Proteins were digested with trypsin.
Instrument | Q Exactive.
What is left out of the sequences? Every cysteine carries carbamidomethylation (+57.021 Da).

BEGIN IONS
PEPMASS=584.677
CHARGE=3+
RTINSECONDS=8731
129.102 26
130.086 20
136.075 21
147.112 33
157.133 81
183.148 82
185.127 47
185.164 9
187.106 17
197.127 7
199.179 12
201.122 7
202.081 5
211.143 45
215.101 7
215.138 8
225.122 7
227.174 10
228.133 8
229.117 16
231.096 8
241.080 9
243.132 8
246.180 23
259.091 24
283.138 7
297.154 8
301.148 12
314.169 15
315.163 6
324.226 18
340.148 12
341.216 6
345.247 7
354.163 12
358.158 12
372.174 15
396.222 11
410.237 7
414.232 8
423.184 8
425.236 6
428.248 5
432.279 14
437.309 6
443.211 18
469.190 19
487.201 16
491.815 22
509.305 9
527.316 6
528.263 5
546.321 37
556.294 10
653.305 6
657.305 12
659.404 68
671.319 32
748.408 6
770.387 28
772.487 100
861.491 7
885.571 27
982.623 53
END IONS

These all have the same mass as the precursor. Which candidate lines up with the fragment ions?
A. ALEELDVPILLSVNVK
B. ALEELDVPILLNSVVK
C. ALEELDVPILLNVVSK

The answer is B. How many b and y ions does each candidate match? 14 for A, 16 for B and 14 for C.

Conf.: 0.99
Fragment ions: {"y7": 772.487, "internal-PI-28": 183.148, "a2": 157.133, "y6": 659.404, "y9": 982.623, "b2": 185.127, "internal-PI": 211.143, "y5": 546.321, "y1": 147.112, "b6": 671.319, "b7": 770.387, "y8": 885.571, "y1-18": 129.102, "internal-EE": 259.091, "y2": 246.180, "y9(2+)": 491.815, "y1-17": 130.086, "internal-PIL": 324.226, "b4": 443.211, "internal-SV": 187.106, "internal-LD": 229.117, "internal-EELD": 487.201, "internal-LEE": 372.174, "b3": 314.169, "y4": 432.279, "internal-LEE-18": 354.163, "internal-ELD": 358.158, "internal-ELD-18": 340.148, "internal-IL-28": 199.179, "internal-NSV": 301.148, "internal-IL": 227.174, "b5": 556.294, "internal-EE-18": 241.080, "internal-LE": 243.132, "internal-LNSV": 414.232, "internal-LE-28": 215.138, "internal-LN": 228.133, "internal-LNS-18": 297.154, "internal-EE-28": 231.096, "internal-DV": 215.101, "internal-NSV-18": 283.138, "internal-LD-28": 201.122, "internal-LE-18": 225.122, "internal-VP": 197.127, "y3": 345.247, "internal-PILL": 437.309, "internal-LDVP": 425.236, "internal-LNS": 315.163, "b6-18": 653.305, "internal-LLN": 341.216, "internal-NS": 202.081, "internal-LLNS": 428.248}